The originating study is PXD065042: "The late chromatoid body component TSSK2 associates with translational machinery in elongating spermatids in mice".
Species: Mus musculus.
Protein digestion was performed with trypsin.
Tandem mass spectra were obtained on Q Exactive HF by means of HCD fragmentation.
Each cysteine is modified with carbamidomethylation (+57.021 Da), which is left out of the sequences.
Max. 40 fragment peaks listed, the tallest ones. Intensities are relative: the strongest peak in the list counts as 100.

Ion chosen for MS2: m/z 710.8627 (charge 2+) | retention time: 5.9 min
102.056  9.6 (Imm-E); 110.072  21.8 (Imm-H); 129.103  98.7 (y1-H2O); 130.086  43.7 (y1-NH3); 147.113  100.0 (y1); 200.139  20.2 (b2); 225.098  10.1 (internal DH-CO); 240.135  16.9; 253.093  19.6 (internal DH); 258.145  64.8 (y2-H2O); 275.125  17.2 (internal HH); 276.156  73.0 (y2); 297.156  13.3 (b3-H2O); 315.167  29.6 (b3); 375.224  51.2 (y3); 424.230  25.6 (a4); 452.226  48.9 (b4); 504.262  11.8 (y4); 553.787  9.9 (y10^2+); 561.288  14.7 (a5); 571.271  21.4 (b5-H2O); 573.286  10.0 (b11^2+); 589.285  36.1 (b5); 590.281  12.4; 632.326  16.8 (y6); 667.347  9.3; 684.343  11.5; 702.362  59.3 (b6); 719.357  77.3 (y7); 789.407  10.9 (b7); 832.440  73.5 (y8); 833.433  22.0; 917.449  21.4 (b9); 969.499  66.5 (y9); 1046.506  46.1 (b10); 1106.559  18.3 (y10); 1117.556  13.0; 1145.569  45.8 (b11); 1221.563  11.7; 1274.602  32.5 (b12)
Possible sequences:
- AKDHHISGAEVEK (99%)
Modifications: none
Elemental formula: C60H97N19O21
Precursor error: +0.1 ppm
Matched intensity: 93%
Bonds covered: 10 of 12
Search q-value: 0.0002
Organism: Mus musculus
Order not shown by the fragments: A1-K2, G8-A9